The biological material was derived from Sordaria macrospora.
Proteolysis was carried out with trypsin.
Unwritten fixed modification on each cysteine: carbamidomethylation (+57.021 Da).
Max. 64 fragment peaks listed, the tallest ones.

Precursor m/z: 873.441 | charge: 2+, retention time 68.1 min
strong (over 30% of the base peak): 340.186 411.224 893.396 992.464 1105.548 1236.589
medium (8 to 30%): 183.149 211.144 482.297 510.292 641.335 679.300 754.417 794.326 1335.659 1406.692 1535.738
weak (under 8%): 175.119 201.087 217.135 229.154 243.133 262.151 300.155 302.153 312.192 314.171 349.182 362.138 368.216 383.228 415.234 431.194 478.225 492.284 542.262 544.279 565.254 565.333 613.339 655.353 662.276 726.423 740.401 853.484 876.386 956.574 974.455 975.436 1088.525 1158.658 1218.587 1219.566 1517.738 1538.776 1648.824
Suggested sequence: PLEAVMIVVDNSESSR
Match probability: 99%
Explained intensity: 96% | Bonds covered: 15 of 15 | Species: Sordaria macrospora | Stretches of unproven order: none
Ion assignments:
mz,ion
175.119,y1 +R
262.151,y2 +S
349.182,y3 +S
478.225,y4 +E
565.254,y5 +S
679.300,y6 +N
794.326,y7 +D
893.396,y8 +V
992.464,y9 +V
1105.548,y10 +I
1236.589,y11 +M
1335.659,y12 +V
1406.692,y13 +A
1535.738,y14 +E
1648.824,y15 +L
211.144,b2 +PL
340.186,b3 +E
411.224,b4 +A
510.292,b5 +V
641.335,b6 +M
754.417,b7 +I
853.484,b8 +V
662.276,y6-NH3
974.455,y9-H2O
975.436,y9-NH3
1088.525,y10-NH3
1218.587,y11-H2O
1219.566,y11-NH3
1517.738,y14-H2O
492.284,b5-H2O
183.149,a2
312.192,a3
383.228,a4
482.297,a5
613.339,a6
726.423,a7
201.087,internal-EA
243.133,internal-LE
300.155,internal-EAV
302.153,internal-AVM
314.171,internal-LEA
415.234,internal-AVMI
431.194,internal-EAVM